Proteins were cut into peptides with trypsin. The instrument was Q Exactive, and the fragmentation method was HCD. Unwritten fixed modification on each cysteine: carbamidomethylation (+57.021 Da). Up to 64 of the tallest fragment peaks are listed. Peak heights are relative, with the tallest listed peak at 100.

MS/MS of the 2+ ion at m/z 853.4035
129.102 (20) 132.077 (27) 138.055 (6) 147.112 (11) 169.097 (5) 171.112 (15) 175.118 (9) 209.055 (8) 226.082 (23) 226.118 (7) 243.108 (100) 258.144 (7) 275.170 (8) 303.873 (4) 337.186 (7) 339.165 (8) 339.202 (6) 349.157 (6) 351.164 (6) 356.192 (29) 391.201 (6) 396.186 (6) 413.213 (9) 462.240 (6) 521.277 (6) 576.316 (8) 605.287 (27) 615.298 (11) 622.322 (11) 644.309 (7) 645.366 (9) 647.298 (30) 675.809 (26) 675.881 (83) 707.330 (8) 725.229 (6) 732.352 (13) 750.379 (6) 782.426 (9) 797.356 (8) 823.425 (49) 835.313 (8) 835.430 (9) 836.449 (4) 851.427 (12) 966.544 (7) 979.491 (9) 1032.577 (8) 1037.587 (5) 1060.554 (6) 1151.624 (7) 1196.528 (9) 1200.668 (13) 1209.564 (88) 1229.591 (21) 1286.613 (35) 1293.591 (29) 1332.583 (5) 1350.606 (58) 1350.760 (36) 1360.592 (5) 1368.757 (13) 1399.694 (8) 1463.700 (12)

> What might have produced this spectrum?
NQIGPGCQTQTM[Oxidation]VQK (prob. 0.99)

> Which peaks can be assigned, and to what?
y1-18 at 129.102 | y1 at 147.112 | int(IG) at 171.112 | b2-17 at 226.082 | b2 at 243.108 | y2-17 at 258.144 | y2 at 275.170 | b3-17 at 339.165 | b3 at 356.192 | b4-17 at 396.186 | b4 at 413.213 | y4 at 521.277 | y11-64(2+) at 615.298 | y5 at 622.322 | y11(2+) at 647.298 | y12(2+) at 675.809 | y13(2+) at 732.352 | y6 at 750.379 | y7 at 851.427 | y8 at 979.491 | y10 at 1196.528 | y11-64 at 1229.591 | y12-64 at 1286.613 | y11 at 1293.591 | y12 at 1350.606 | y13-64 at 1399.694 | y13 at 1463.700

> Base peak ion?
What appears at m/z 243.108 is b2, namely the first 2 residues (NQ), charge 1+.

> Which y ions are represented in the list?
y1, y2, y4, y5, y6, y7, y8, y10, y11, y12 and y13.